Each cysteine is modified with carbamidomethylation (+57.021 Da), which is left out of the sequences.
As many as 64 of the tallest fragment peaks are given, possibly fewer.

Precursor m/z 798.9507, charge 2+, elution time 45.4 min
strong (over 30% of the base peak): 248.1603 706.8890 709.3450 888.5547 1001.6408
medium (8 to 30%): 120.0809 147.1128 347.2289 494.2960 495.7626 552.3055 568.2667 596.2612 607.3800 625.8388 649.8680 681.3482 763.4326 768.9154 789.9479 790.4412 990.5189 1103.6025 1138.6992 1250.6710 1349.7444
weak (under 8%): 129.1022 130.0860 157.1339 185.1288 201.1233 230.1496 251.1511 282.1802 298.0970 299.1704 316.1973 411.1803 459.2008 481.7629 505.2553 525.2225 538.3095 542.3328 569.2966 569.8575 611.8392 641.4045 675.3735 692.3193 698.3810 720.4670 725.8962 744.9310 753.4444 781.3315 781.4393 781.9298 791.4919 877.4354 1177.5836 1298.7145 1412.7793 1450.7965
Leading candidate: ALNCHLPAIIFVTK, 99%
Modified residues: only the fixed ones
Molecular formula: C74H121N19O18S
Backbone bonds with an ion: 12 of 13
Residues the ladder does not order: P7-A8
Ion assignments: y1 at 147.1128, y2 at 248.1603, y3 at 347.2289, y4 at 494.2960, y5 at 607.3800, y6 at 720.4670, y8 at 888.5547, y9 at 1001.6408, y10 at 1138.6992, y10^2 at 569.8575, y11^2 at 649.8680, y12 at 1412.7793, y12^2 at 706.8890, y13^2 at 763.4326, b2 at 185.1288, b3 at 299.1704, b4 at 459.2008, b5 at 596.2612, b6 at 709.3450, b8 at 877.4354, b9 at 990.5189, b9^2 at 495.7626, b10 at 1103.6025, b10^2 at 552.3055, b11 at 1250.6710, b11^2 at 625.8388, b12 at 1349.7444, b12^2 at 675.3735, b13 at 1450.7965, b13^2 at 725.8962, y1-18 at 129.1022, y1-17 at 130.0860, y2-18 at 230.1496, y12-17^2 at 698.3810, b6-17 at 692.3193, a2 at 157.1339, a5 at 568.2667, a6 at 681.3482, prec-18^2 at 789.9479, prec-17^2 at 790.4412, int(VT) at 201.1233, int(HL) at 251.1511, int(LPA) at 282.1802, int(CH) at 298.0970, int(CHL) at 411.1803, int(LNCH) at 525.2225, int(PAIIF) at 542.3328, int(PAIIFV) at 641.4045, F immonium at 120.0809

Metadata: Sample conditions: run type: standard. Fragmentation = HCD. Sample: chemically synthesised peptides.